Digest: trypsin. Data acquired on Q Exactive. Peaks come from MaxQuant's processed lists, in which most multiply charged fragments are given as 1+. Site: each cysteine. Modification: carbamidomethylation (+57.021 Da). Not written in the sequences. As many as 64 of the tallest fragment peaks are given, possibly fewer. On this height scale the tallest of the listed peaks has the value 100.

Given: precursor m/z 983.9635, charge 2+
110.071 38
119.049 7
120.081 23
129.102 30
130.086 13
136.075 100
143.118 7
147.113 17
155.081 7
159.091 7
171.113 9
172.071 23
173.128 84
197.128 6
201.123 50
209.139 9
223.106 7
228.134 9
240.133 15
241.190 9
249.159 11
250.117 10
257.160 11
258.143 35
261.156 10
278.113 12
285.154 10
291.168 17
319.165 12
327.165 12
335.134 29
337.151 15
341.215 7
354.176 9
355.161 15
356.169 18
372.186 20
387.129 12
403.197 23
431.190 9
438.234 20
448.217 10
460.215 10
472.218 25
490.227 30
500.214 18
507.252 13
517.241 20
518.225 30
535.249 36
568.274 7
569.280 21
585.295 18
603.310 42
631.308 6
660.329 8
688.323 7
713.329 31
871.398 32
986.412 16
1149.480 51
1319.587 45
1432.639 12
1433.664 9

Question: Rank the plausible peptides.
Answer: SLGNYIGIYDSAGSMYQK
Confidence in the match: high

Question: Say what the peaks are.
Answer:
ion	m/z
y1-H2O+	129.102
y1-NH3+	130.086
imm. Y	136.075
int. LG-CO	143.118
y1+	147.113
int. LG	171.113
int. GN	172.071
a2+	173.128
b2+	201.123
b3-H2O+	240.133
int. NY-CO	250.117
y2-H2O+	257.160
b3+	258.143
int. NY	278.113
int. LGN	285.154
int. GNY	335.134
b4-H2O+	354.176
b4-NH3+	355.161
b4+	372.186
y3+	438.234
int. LGNY	448.217
a5+	507.252
b5-H2O+	517.241
b5-NH3+	518.225
b5+	535.249
y4+	569.280
b6-NH3+	631.308
b7-NH3+	688.323
y6+	713.329
y8+	871.398
y9+	986.412
y10+	1149.480
y12+	1319.587

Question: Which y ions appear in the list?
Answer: y1, y3, y4, y6, y8, y9, y10 and y12.

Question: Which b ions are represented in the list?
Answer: b2, b3, b4 and b5.

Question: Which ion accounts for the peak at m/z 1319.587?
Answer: That peak, m/z 1319.587, is y12+: the last 12 residues (GIYDSAGSMYQK), charge 1+.

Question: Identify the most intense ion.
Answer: Peak m/z 136.075 -> imm. Y: the immonium ion of tyrosine.